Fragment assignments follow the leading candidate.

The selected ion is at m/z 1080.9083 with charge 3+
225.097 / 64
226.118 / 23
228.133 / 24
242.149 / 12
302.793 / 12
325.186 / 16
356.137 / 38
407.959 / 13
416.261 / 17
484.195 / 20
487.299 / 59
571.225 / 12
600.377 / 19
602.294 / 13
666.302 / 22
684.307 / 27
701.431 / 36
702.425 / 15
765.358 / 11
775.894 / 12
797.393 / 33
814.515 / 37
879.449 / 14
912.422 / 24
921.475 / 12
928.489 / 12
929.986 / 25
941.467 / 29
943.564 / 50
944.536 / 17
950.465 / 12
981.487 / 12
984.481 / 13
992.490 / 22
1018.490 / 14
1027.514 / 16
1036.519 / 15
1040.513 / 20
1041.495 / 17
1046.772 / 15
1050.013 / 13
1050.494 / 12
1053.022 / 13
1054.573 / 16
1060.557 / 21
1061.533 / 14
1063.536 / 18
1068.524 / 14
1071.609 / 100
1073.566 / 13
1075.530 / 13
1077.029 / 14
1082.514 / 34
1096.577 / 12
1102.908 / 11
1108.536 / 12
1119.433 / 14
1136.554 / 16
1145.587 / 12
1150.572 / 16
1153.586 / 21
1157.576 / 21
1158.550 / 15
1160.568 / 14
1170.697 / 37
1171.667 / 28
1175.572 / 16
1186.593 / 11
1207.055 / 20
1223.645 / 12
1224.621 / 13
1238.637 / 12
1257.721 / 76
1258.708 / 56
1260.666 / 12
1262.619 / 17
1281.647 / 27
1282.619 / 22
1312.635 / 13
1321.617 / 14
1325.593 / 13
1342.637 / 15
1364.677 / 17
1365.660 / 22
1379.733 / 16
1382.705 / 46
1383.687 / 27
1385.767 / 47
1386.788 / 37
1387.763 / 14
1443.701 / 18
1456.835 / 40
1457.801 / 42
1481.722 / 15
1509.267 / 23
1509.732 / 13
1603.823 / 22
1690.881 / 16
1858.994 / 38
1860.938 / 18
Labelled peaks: 225.097 is b2; 228.133 is internal VQ; 242.149 is internal LQ; 356.137 is b3; 416.261 is y3; 484.195 is b4; 487.299 is y4; 571.225 is b5; 600.377 is y5; 602.294 is internal PASFAQ; 666.302 is b6-18; 684.307 is b6; 701.431 is y6; 775.894 is b14(2+); 797.393 is b7; 814.515 is y7; 912.422 is b8; 921.475 is y17-17(2+); 928.489 is b17(2+); 929.986 is y17(2+); 943.564 is y8; 992.490 is b18(2+); 1027.514 is b19-17(2+); 1040.513 is b9; 1054.573 is y9-17; 1071.609 is y9; 1077.029 is b20-17(2+); 1136.554 is b10-17; 1153.586 is b10; 1170.697 is y10; 1257.721 is y11; 1281.647 is b11; 1312.635 is b24-17(2+); 1364.677 is b12-18; 1365.660 is b12-17; 1382.705 is b12; 1385.767 is y12; 1456.835 is y13; 1690.881 is y15; 1858.994 is y17
Potential peptides: {"SHMQSIIDKLQTPASFAQSVQELTIALQR": "99%"}
Modifications: none
Molecular formula: C141H234N40O45S
Precursor mass error: +1.8 ppm
Backbone bonds with an ion: 23 of 28
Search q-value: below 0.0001
Taxon: Mus musculus
Measured neutral mass: 3239.703 Da

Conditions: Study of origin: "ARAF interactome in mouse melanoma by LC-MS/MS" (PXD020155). organism=Mus musculus. Sample conditions: strain: NRAS-mutated mouse melanoma cells; material: cultured melanoma cells; medium: HAM F-12 with 10% fetal bovine serum; extract: anti-ARAF immunoprecipitation, on-bead tryptic digest. Proteins were proteolysed with trypsin. Acquisition: HCD on Q Exactive HF-X.